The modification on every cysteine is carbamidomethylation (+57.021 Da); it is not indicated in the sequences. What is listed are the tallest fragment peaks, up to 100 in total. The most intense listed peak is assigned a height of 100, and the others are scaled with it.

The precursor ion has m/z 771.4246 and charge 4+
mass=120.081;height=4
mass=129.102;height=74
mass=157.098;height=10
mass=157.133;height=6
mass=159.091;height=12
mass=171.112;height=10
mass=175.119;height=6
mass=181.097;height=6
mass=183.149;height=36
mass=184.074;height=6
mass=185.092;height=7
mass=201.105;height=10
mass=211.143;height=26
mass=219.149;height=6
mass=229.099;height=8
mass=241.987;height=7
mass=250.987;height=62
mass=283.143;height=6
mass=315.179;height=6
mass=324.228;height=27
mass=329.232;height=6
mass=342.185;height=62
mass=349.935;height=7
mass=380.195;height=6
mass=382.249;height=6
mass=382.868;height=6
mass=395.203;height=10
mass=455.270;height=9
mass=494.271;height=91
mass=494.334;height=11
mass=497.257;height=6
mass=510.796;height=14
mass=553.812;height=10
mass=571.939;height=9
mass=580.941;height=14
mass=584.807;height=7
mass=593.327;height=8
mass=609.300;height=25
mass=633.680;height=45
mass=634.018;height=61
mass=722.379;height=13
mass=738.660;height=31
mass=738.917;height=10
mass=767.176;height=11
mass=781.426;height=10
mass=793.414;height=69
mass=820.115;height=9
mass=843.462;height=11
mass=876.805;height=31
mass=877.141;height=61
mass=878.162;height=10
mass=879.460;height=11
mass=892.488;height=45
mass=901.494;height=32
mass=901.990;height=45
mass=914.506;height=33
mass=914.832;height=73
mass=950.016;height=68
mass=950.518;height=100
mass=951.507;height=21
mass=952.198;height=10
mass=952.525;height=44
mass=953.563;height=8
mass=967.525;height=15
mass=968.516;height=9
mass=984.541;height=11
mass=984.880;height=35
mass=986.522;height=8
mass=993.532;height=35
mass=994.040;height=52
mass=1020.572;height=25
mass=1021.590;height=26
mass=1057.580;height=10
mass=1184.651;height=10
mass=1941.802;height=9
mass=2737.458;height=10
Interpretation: MPILGLGTWKSPPGQVTEAVKVAIDVGYR
Estimated probability: 99%
Mods: none; Bond coverage: 17 of 28; Protein match: Aldo-keto reductase family 1 member B1 (AKR1B1, P15121); Species: Homo sapiens; Measured neutral mass: 3081.669 Da
Ions assigned: int(VG-CO) 129.102 | int(VG) 157.098 | Imm-W 159.091 | int(LG) 171.112 | y1 175.119 | int(PI-CO) 183.149 | int(SP) 185.092 | a2 201.105 | int(PI) 211.143 | b2 229.099 | int(WK) 315.179 | int(PIL) 324.228 | b3 342.185 | int(PPGQ) 380.195 | y3 395.203 | b4 455.270 | y4 494.271 | int(PILGL) 494.334 | y9++ 510.796 | y5 609.300 | y18+++ 633.680 | y18+++ isotope 634.018 | y6 722.379 | y28++++ 738.660 | y28++++ isotope 738.917 | precursor-NH3++++ 767.176 | y7 793.414 | y23+++ 820.115 | y25+++ 876.805 | y25+++ isotope 877.141 | y8 892.488 | y17++ 901.494 | y17++ isotope 901.990 | y26+++ 914.506 | y18++ 950.016 | y18++ isotope 950.518 | b9-H2O 951.507 | y27+++ 952.198 | y28+++ 984.541 | y28+++ isotope 984.880 | y19++ 993.532 | y19++ isotope 994.040 | y9 1020.572 | y20++ 1057.580 | b11 1184.651

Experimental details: This one is from Homo sapiens. The digesting enzyme was trypsin. The method of fragmentation was HCD.